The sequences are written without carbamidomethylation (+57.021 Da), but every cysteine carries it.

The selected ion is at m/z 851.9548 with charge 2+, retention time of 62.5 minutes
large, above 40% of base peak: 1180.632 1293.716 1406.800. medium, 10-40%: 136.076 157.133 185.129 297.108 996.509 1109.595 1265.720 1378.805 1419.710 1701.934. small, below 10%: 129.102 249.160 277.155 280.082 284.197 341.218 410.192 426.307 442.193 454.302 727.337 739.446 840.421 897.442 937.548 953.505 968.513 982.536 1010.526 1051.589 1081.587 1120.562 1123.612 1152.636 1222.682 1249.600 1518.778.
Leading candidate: AIVGLERPTGGEILYD
Certainty: almost certain, 99%
PTMs: none; Molecular formula: C76H123N19O25; Monoisotopic mass: 1701.8938 Da; Precursor error: +0.8 ppm; Cleavages seen: 11 of 15; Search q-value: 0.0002; Observed mass: 1701.895 Da; Termini: one end was not made by the enzyme; Stretches of unproven order: A1-I2, P8-T9, Y15-D16
Interpreted peaks: 136.08 [immonium Y], 157.13 [a(2)], 185.13 [b(2)], 249.16 [int(LY-28)], 277.16 [int(LY)], 284.20 [b(3)], 297.11 [y(2)], 341.22 [b(4)], 410.19 [y(3)], 426.31 [a(5)], 442.19 [int(PTGGE)], 454.30 [b(5)], 739.45 [b(7)], 937.55 [b(9)], 1051.59 [b(11)], 1120.56 [y(10)], 1152.64 [a(12)], 1180.63 [b(12)], 1249.60 [y(11)], 1265.72 [a(13)], 1293.72 [b(13)], 1378.81 [a(14)], 1406.80 [b(14)], 1419.71 [y(13)], 1518.78 [y(14)]

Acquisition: Digestion of the proteins employed trypsin. Instrument: Orbitrap Exploris 480.